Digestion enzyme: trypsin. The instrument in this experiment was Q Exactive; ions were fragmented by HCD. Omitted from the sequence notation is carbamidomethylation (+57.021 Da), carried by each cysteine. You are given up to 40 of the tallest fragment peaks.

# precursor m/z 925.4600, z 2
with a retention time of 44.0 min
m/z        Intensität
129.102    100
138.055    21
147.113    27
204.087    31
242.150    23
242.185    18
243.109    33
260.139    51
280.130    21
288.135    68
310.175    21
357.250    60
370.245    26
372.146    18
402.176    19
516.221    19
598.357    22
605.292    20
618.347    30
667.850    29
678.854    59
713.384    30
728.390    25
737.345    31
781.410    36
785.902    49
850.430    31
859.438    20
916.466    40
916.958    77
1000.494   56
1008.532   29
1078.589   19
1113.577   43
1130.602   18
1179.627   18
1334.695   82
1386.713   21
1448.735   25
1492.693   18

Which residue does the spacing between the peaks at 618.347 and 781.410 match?
It works out to 163.063, which fits tyrosine (Y) (residue mass 163.063).

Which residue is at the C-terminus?
K = lysine.

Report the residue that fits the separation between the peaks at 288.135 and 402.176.
Observed difference: 114.041. Matching residue: asparagine (N). Residue mass: 114.043.

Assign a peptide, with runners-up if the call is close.
* TWNNPTQNLYTEQLK (0.99)

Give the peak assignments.
y1-H2O 129.10, y1 147.11, y2-H2O 242.19, a2 260.14, b2 288.14, y3-H2O 370.25, b3 402.18, b4 516.22, y5 618.35, y11^2 667.85, y6 781.41, y8 1008.53, y11 1334.70, y12 1448.74

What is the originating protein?
MYND-type domain-containing protein (PSYICH_LOCUS9843, A0A9P0CW22), residues 495 to 509.

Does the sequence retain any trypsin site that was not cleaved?
No, none.